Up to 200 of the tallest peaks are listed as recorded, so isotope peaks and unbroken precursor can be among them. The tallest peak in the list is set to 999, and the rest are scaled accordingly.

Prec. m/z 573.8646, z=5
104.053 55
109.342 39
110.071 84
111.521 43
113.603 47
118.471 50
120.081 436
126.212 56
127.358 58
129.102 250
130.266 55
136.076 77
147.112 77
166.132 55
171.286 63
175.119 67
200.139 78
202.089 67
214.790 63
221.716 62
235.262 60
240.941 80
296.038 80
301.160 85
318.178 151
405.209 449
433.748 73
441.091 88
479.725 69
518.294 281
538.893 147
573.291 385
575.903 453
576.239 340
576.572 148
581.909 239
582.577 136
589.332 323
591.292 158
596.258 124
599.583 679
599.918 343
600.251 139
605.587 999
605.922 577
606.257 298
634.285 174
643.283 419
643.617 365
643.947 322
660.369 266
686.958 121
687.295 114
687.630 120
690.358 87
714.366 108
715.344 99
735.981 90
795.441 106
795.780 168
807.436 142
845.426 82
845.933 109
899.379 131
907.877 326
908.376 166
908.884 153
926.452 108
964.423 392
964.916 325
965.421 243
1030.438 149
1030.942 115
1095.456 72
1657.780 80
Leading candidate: HGADVNC[Carbamidomethyl]HQHEHGYTALMFAALSGNK, 90%
Mods: carbamidomethylation on C7
Elemental formula: C122H181N39O38S2
Calculated mass: 2864.2871 Da
Explained intensity: 53%
Bond coverage: 10 of 25
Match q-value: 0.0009
From protein: Ankyrin repeat and MYND domain-containing protein 2 (ANKMY2, Q8IV38)
Species: Homo sapiens
Neutral mass: 2864.287 Da
Order not fixed by the main ion series: H1-T15, G24-N25
Ions assigned: y1 147.11, y3 318.18, y4 405.21, y5 518.29, y6 589.33, y7 660.37, y8 807.44, b15 3+ 581.91, b16 2+ 907.88, b16 3+ 605.59, b17 2+ 964.42, b17 3+ 643.28, b18 3+ 686.96, b19 3+ 735.98, y1-H2O 129.10, Imm-M 104.05, Imm-H 110.07, Imm-F 120.08, Imm-Y 136.08, b16 3+ M+1 605.92, b16 3+ M+2 606.26, b17 3+ M+1 643.62, b17 3+ M+2 643.95, b18 3+ M+1 687.30, b18 3+ M+2 687.63, b16 2+ M+1 908.38, b16 2+ M+2 908.88

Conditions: The sample derives from Homo sapiens. Sample details: run type: fraction series; material: purified dynactin complex from brain; treatment: BS3 crosslinking; dose: 1.5 mM BS3; time: 2 hours crosslinking at 4 °C; extract: strong cation exchange crosslink enrichment; fraction: SCX fractions 24-27. Protease used: trypsin. Acquired on Orbitrap Fusion Lumos.